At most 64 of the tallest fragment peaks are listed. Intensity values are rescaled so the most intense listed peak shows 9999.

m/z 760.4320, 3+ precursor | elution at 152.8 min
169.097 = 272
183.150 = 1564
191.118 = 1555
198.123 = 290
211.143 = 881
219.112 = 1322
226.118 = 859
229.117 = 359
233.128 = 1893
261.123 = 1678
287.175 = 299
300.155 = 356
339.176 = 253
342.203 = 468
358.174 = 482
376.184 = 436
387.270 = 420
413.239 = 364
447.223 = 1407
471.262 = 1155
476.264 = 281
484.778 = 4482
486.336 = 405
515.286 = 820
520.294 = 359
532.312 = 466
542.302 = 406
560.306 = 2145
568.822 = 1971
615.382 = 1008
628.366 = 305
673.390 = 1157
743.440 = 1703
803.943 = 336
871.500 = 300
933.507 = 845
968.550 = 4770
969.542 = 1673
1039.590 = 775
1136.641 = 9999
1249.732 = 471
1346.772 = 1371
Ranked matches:
#1 AFLDLLPYPLPAPQQEVVLR (0.99)
Elemental formula: C109H171N25O28
Error: +0.7 ppm
Intensity explained: 92%
Bond coverage: 14 of 19
Order not shown by the fragments: A1-F2, L3-D4, P7-Y8, V18-R20
Assignments: 387.270 (y3 +VLR) | 486.336 (y4 +V) | 615.382 (y5 +E) | 743.440 (y6 +Q) | 871.500 (y7 +Q) | 968.550 (y8 +P) | 484.778 (y8²⁺) | 1039.590 (y9 +A) | 520.294 (y9²⁺) | 1136.641 (y10 +P) | 568.822 (y10²⁺) | 1249.732 (y11 +L) | 1346.772 (y12 +P) | 803.943 (y14²⁺ +PY) | 219.112 (b2 +AF) | 447.223 (b4 +LD) | 560.306 (b5 +L) | 673.390 (b6 +L) | 933.507 (b8 +PY) | 476.264 (y8-NH3²⁺) | 542.302 (b5-H2O) | 191.118 (a2) | 532.312 (a5) | 169.097 (int. PA) | 183.150 (int. LP-CO) | 198.123 (int. PQ-CO) | 211.143 (int. LP) | 226.118 (int. PQ) | 229.117 (int. LD) | 233.128 (int. PY-CO) | 261.123 (int. PY) | 342.203 (int. LDL) | 358.174 (int. PYP) | 376.184 (int. FLD) | 471.262 (int. LPYP)

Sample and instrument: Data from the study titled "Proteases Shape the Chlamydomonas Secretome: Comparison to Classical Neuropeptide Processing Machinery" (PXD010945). The sample was taken from Chlamydomonas reinhardtii. Conditions of this sample: material: soluble secretome of mating gametes; extract: SDS-PAGE gel slice, tryptic digest. Digest: trypsin. Mass spectrometer used: Orbitrap Fusion.